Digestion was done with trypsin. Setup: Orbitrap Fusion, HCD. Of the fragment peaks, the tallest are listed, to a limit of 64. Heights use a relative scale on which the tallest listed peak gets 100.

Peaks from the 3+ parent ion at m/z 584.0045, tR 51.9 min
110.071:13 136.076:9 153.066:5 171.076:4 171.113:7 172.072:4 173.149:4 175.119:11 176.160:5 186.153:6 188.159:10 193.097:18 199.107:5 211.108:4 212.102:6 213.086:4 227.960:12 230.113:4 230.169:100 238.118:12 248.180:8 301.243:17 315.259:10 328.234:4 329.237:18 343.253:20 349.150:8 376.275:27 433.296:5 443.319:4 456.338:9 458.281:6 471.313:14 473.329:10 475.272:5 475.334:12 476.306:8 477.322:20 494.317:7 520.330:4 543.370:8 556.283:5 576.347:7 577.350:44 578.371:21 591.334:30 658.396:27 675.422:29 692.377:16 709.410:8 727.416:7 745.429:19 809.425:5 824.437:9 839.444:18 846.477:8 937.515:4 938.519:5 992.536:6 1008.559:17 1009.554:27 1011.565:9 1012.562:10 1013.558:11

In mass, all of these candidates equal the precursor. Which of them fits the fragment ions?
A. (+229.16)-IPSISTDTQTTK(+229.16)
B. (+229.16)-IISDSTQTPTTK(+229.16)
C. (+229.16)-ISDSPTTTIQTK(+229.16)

B fits best. b and y ions matched to peaks: 4 for A, 10 for B and 3 for C.

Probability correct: 0.99
Fragment annotation: {"230.17": "tag ion", "315.26": "a_1", "343.25": "b_1", "376.28": "y_1", "456.34": "b_2", "477.32": "y_2", "543.37": "b_3", "578.37": "y_3", "658.40": "b_4", "675.42": "y_4", "727.42": "b_5-H2O", "745.43": "b_5", "846.48": "b_6"}